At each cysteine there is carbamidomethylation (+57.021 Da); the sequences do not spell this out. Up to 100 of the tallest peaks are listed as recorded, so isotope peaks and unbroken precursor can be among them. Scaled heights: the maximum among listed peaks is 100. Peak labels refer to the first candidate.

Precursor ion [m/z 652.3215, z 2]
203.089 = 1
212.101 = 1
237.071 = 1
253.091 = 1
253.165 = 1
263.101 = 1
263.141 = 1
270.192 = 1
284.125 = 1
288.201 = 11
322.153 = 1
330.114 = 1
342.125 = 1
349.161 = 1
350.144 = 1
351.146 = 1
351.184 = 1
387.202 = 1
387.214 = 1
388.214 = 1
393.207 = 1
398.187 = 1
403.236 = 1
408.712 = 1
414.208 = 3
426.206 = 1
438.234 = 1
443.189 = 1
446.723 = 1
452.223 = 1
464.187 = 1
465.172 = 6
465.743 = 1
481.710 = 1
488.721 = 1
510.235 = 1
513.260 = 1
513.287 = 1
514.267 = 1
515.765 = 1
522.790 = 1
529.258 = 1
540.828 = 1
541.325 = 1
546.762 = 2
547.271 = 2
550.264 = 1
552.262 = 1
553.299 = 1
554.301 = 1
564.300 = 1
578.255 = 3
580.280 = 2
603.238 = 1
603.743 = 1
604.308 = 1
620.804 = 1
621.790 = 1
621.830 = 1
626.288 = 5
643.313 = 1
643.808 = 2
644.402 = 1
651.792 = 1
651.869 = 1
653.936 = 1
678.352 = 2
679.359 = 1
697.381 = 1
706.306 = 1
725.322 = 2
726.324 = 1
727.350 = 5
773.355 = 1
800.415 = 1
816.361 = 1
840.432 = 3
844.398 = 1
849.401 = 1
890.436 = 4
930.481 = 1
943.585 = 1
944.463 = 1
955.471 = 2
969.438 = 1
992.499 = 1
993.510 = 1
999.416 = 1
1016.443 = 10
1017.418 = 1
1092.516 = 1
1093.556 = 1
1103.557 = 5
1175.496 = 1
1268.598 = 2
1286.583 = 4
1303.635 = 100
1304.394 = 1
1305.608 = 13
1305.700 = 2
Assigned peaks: 288.201 y2 +LR, 678.352 y6, 890.436 y8 +PD, 1103.557 y10 +GR, 414.208 b4, 626.288 b6 +PD, 773.355 b7 +F, 844.398 b8 +A, 1016.443 b10 +GD, 270.192 y2-H2O, 999.416 b10-NH3, 643.313 precursor-H2O^2, 643.808 precursor-NH3^2, 1303.635 precursor, 426.206 GRPD internal, 603.238 PDFAGD internal, 679.359 y6 M+1
Possible sequences:
  AEGRPDFAGDLR	90%
Mods: none
Molecular formula: C55H86N18O19
Mass error: -2.5 ppm
Explained intensity: 63%
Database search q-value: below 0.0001
Residues the ladder does not order: A1-E2, G3-R4, P5-D6, G9-D10, L11-R12

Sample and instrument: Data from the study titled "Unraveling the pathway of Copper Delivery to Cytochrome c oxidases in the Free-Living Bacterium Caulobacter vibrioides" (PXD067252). The sample material stems from Caulobacter vibrioides NA1000. Sample details: strain: NA1000; material: whole cells. Protease used: trypsin. The instrument used was timsTOF Pro.